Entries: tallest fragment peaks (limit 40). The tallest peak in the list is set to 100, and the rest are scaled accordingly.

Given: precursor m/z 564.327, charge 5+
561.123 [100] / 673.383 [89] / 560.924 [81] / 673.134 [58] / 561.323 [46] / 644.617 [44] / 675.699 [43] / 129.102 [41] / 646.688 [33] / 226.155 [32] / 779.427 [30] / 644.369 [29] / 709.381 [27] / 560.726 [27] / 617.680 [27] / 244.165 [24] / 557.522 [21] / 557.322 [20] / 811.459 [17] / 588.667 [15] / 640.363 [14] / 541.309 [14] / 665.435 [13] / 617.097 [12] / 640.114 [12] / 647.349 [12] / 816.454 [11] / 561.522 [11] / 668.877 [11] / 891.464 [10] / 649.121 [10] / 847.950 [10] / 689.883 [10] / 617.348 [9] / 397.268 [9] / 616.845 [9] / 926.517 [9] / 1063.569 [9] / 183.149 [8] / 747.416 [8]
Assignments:
244.17  y2 +PK
811.46  y15++
541.31  y15+++
588.67  y17+++ +AA
617.68  y18+++ +S
646.69  y19+++ +S
675.70  y20+++ +S
1063.57  y21++ +T
709.38  y21+++
779.43  y23+++ +PL
226.16  b2 +KP
397.27  b7++
129.10  y1-H2O
560.73  precursor-H2O^5
560.92  precursor-NH3^5
665.44  internal-PKKPLT
561.12  precursor-NH3^5 isotope
561.32  precursor-NH3^5 2nd isotope
561.52  precursor-NH3^5 3rd isotope
Possible identities:
- KPKKPLTSSSAAPQRPISTQRTAAAPK: 90%
Monoisotopic mass: 2816.5985 Da; Share of listed intensity explained: 59%; Cleavages seen: 9 of 26; Organism: Homo sapiens; Order not shown by the fragments: K1-P2, P5-L6, P13-A25, P26-K27

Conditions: Species sampled: Homo sapiens. Fragmented by HCD.